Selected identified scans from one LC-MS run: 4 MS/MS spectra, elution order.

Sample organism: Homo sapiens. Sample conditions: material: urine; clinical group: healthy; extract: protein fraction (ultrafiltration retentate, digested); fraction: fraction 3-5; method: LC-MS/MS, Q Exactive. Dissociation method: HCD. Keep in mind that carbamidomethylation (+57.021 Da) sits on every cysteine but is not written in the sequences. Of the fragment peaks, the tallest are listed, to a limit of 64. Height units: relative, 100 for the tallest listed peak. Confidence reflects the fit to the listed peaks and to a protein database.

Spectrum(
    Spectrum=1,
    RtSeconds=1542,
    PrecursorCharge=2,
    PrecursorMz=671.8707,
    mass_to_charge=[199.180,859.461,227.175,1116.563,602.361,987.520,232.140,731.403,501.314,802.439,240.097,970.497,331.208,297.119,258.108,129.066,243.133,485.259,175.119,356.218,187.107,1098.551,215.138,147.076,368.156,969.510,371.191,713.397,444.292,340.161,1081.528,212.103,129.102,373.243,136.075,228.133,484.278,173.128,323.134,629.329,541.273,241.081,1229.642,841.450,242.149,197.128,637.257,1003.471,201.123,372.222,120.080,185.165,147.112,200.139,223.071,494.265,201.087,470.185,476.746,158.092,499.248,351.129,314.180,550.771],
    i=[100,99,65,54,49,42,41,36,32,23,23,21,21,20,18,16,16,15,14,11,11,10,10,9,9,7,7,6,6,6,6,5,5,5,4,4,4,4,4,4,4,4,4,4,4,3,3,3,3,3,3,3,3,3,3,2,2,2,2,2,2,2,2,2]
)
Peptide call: LLEQGAETGLVGR
How sure: 99%
Theoretical neutral mass: 1341.7252 Da
Assigned peaks: 129.066 -> int. GA; 158.092 -> y1-NH3; 175.119 -> y1; 199.180 -> a2; 201.087 -> int. AE; 215.138 -> int. LE-CO; 227.175 -> b2; 232.140 -> y2; 240.097 -> int. EQ-H2O; 243.133 -> int. LE; 258.108 -> int. EQ; 314.180 -> y3-NH3; 331.208 -> y3; 356.218 -> b3; 371.191 -> int. LEQ; 444.292 -> y4; 484.278 -> b4; 485.259 -> y10-H2O++; 494.265 -> y10++; 501.314 -> y5; 602.361 -> y6; 713.397 -> y7-H2O; 731.403 -> y7; 802.439 -> y8; 841.450 -> y9-H2O; 859.461 -> y9; 969.510 -> y10-H2O; 970.497 -> y10-NH3; 987.520 -> y10; 1098.551 -> y11-H2O; 1116.563 -> y11; 1229.642 -> y12

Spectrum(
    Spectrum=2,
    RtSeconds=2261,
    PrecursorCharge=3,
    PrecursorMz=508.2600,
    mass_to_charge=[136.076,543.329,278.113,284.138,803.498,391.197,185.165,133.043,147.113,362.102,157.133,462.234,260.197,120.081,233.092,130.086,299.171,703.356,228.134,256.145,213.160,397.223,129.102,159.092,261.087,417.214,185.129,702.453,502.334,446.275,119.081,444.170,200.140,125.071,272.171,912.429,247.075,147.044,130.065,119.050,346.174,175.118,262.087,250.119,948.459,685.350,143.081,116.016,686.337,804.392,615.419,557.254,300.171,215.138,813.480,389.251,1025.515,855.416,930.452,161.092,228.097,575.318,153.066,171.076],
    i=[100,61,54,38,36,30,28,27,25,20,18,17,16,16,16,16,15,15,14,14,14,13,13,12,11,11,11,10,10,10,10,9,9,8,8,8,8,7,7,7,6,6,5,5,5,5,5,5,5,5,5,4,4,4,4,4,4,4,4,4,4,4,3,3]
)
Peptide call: YNLAIGSTCPWLK
How sure: 90%
Theoretical neutral mass: 1521.7650 Da
Assigned peaks: 129.102 -> y1-H2O; 130.086 -> y1-NH3; 133.043 -> imm C(cam); 136.076 -> imm Y; 147.113 -> y1; 157.133 -> int. LA-CO; 159.092 -> imm W; 185.129 -> int. LA; 200.140 -> int. NL-CO; 228.134 -> int. NL; 250.119 -> a2; 256.145 -> int. PW-CO; 260.197 -> y2; 261.087 -> b2-NH3; 262.087 -> int. TC; 272.171 -> y4++; 278.113 -> b2; 284.138 -> int. PW; 299.171 -> int. NLA; 300.171 -> int. WL; 391.197 -> b3; 397.223 -> int. PWL; 444.170 -> int. CPW; 446.275 -> y3; 462.234 -> b4; 543.329 -> y4; 557.254 -> int. CPWL; 575.318 -> b5; 686.337 -> y5-NH3; 703.356 -> y5; 930.452 -> y8-H2O; 948.459 -> y8

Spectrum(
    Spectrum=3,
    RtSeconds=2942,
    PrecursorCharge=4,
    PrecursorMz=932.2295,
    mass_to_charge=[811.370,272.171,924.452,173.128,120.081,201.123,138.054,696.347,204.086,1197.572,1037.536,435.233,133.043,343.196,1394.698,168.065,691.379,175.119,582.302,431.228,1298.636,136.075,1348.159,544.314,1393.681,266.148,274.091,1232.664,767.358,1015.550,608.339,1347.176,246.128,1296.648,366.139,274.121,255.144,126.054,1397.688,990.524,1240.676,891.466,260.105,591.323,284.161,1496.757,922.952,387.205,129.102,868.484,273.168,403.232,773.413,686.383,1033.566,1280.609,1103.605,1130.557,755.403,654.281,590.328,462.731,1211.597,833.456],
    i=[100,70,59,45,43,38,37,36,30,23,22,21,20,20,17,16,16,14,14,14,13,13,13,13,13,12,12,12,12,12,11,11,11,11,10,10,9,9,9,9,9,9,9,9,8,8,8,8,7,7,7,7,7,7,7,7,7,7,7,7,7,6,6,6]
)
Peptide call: TVAAPSVFIFPPSDEQLKSGTASVVCLLN(+0.98)NFYPR
How sure: 85%
Next best: other (15%)
Theoretical neutral mass: 3724.8811 Da
Assigned peaks: 120.081 -> imm F; 133.043 -> imm C(cam); 136.075 -> imm Y; 173.128 -> a2; 175.119 -> y1; 201.123 -> b2; 246.128 -> int. CL-CO; 255.144 -> y2-NH3; 260.105 -> int. VC; 266.148 -> int. PSV-H2O; 272.171 -> y2; 274.121 -> int. CL; 284.161 -> int. PSV; 343.196 -> b4; 387.205 -> int. CLL; 431.228 -> int. PSVF; 435.233 -> y3; 462.731 -> y7++; 544.314 -> int. PSVFI; 582.302 -> y4; 608.339 -> b7-H2O; 691.379 -> int. PSVFIF; 696.347 -> y5; 755.403 -> b8-H2O; 773.413 -> b8; 811.370 -> y6; 868.484 -> b9-H2O; 924.452 -> y7; 1015.550 -> b10-H2O; 1033.566 -> b10; 1037.536 -> y8; 1197.572 -> y9; 1296.648 -> y10; 1298.636 -> y23++; 1347.176 -> y24++

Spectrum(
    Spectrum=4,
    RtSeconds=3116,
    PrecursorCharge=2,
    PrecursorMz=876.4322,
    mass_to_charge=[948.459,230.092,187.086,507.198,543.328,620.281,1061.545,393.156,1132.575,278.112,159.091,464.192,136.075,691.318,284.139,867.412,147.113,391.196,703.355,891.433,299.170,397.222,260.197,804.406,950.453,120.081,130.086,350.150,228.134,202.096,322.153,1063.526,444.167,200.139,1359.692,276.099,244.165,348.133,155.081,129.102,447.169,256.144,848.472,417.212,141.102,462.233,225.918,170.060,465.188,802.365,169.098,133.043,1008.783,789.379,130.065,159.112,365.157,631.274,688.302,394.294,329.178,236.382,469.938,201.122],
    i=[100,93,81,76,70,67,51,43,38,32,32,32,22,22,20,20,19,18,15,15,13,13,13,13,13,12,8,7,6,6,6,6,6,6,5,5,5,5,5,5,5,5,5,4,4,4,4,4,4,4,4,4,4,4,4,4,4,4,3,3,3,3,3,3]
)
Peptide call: (+43.01)-WYNLAIGSTCPWLK
How sure: 99%
Theoretical neutral mass: 1750.8501 Da
Assigned peaks: 129.102 -> y1-H2O; 130.086 -> y1-NH3; 133.043 -> imm C(cam); 136.075 -> imm Y; 147.113 -> y1; 159.091 -> imm W; 200.139 -> int. NL-CO; 202.096 -> a1; 228.134 -> int. NL; 230.092 -> b1; 256.144 -> int. PW-CO; 260.197 -> y2; 278.112 -> int. YN; 284.139 -> int. PW; 299.170 -> int. NLA; 365.157 -> a2; 391.196 -> int. YNL; 393.156 -> b2; 397.222 -> int. PWL; 444.167 -> int. CPW; 462.233 -> int. YNLA; 507.198 -> b3; 543.328 -> y4; 620.281 -> b4; 691.318 -> b5; 703.355 -> y5; 804.406 -> b6; 891.433 -> y7; 948.459 -> b8; 1061.545 -> y9; 1132.575 -> y10; 1359.692 -> y12